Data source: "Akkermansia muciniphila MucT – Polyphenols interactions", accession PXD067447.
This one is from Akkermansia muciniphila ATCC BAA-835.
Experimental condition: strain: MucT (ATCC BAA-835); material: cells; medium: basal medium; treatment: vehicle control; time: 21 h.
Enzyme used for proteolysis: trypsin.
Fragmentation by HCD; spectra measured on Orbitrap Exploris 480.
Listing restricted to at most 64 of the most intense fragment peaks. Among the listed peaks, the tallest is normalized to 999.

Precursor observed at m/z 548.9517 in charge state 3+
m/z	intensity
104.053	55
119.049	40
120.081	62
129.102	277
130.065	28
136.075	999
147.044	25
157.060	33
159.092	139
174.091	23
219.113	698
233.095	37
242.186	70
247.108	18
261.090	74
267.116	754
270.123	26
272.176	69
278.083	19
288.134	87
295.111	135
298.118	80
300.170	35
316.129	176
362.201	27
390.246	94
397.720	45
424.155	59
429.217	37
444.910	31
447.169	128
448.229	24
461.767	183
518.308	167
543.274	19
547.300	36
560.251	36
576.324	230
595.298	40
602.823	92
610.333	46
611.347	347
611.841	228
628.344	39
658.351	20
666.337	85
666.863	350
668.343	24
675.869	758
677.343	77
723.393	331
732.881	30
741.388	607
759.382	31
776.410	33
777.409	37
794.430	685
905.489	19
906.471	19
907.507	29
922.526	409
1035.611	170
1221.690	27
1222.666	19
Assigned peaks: 104.053 [imm M] | 120.081 [imm F] | 129.102 [y1-18] | 136.075 [imm Y] | 159.092 [imm W] | 219.113 [AF internal] | 233.095 [ME-28 internal] | 242.186 [LK internal] | 261.090 [ME internal] | 267.116 [a2] | 272.176 [WL-28 internal] | 288.134 [EW-28 internal] | 295.111 [b2] | 298.118 [EW-18 internal] | 300.170 [WL internal] | 316.129 [EW internal] | 362.201 [y5(2+)] | 390.246 [y3] | 397.720 [y6(2+)] | 424.155 [b3] | 447.169 [MEW internal] | 461.767 [y7(2+)] | 518.308 [y8(2+)] | 543.274 [parent-17(3+)] | 560.251 [MEWL internal] | 576.324 [y4] | 611.347 [y9(2+)] | 666.863 [y10-18(2+)] | 675.869 [y10(2+)] | 723.393 [y5] | 732.881 [y11-17(2+)] | 741.388 [y11(2+)] | 777.409 [y6-17] | 794.430 [y6] | 922.526 [y7] | 1035.611 [y8] | 1221.690 [y9]
Sequence: YMEWLKAFWSRK
Probability correct: 99%
Theoretical neutral mass: 1643.8283 Da
Error: +3.0 ppm
Matched intensity: 88%
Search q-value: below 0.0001
Source protein: Beta-galactosidase (Amuc_0771, B2UQ71)
Residues: 215-226
Protein's organism: Akkermansia muciniphila